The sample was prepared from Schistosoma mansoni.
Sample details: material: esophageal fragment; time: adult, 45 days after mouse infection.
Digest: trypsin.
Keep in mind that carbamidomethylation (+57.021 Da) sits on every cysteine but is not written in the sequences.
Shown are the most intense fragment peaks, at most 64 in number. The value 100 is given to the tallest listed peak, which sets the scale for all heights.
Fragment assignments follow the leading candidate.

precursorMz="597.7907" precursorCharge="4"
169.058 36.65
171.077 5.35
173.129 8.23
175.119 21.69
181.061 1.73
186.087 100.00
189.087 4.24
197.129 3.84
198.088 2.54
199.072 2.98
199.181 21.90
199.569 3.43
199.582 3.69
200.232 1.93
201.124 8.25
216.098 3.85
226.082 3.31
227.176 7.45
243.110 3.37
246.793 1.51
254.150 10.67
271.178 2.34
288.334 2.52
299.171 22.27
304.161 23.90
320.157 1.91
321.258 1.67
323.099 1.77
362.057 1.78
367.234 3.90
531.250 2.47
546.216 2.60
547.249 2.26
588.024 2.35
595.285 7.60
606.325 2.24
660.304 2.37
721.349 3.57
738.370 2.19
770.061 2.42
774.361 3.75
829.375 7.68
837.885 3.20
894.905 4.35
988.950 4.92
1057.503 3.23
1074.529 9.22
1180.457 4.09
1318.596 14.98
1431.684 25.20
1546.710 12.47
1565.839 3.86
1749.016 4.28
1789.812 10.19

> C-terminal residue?
Arginine, R.

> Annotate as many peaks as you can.
y1 175.119, y2 304.161, y4 547.249, y8 1074.529, y9++ 595.285, y10 1318.596, y11 1431.684, y12 1546.710, y13++ 837.885, y14++ 894.905, y16++ 988.950, b2 186.087, b3 299.171, y8-NH3 1057.503, y13-NH3++ 829.375, b2-NH3 169.058, a3 271.178, ST-H2O internal 171.077, LS-CO internal 173.129, ST internal 189.087, TN-H2O internal 198.088, IL-CO internal 199.181, LS internal 201.124, TN internal 216.098, IL internal 227.176, NQ internal 243.110

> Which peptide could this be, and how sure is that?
{"GQILSTNQDLEDNEKRNEER": 0.99}

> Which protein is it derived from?
Putative arf gtpase-activating protein (A0A3Q0KTV1), residues 247 to 266.